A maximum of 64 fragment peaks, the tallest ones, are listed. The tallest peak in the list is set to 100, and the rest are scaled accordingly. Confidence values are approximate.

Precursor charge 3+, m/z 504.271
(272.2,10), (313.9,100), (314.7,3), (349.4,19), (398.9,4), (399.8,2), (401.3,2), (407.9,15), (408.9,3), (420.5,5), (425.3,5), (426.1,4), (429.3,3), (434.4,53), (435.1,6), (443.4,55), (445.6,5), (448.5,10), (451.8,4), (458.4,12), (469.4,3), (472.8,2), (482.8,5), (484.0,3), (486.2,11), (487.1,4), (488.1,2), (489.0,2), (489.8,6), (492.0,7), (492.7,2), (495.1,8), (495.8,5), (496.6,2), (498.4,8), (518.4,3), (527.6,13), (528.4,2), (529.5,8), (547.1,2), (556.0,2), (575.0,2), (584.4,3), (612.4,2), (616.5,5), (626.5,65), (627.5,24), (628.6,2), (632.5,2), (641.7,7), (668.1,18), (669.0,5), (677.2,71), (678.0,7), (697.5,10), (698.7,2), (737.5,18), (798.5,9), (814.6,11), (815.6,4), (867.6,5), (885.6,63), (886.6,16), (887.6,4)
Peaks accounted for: y4 = 458.4, y5 +A = 529.5, y6 +P = 626.5, y6++ = 313.9, y7 +A = 697.5, y7++ = 349.4, y8 +T = 798.5, y9++ +P = 448.5, y13++ = 677.2, b6 = 616.5, b8 +PT = 814.6, b8++ = 407.9, b9 +A = 885.6, b9++ = 443.4, b11++ +PA = 527.6, b12++ +G = 556.0, b13++ +I = 612.4, y13-H2O++ = 668.1, b9-H2O++ = 434.4, precursor-H2O+++ = 498.4, y6 M+1 = 627.5, y7 M+1 = 698.7, b8 M+1 = 815.6, b9 M+1 = 886.6
Putative peptide: SAADRDPTAPAGIIR
Conf.: very strong
Alternatives: n/a
Modified residues: none | Theoretical neutral mass: 1509.7900 Da | Intensity explained: 77% | Bond coverage: 9 of 14 | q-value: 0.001 | Species: Selaginella moellendorffii | Measured neutral mass: 1509.791 Da | Residues whose order the peaks leave open: S1-A2, A3-D6, I14-R15

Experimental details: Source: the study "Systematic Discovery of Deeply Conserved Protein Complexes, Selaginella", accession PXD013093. The origin of the sample is Selaginella moellendorffii. Native extract in Tris/NaCl/NP40 buffer; SEC or triple-column ion exchange (PolyWax, PolyWax, PolyCAT) HPLC fractionation; SP3 or ultrafiltration buffer exchange, reduction/alkylation, trypsin digest, C18 desalting; 75 min data-dependent LC-MS/MS on Orbitrap Fusion/Lumos. Sample conditions: run type: fraction series; material: green tissue; extract: native protein extract, size exclusion chromatography; fraction: SEC fraction 40. The protease used was trypsin. Which instrument? Orbitrap Fusion Lumos. MS2 resolution: low (0.5 m/z tolerance).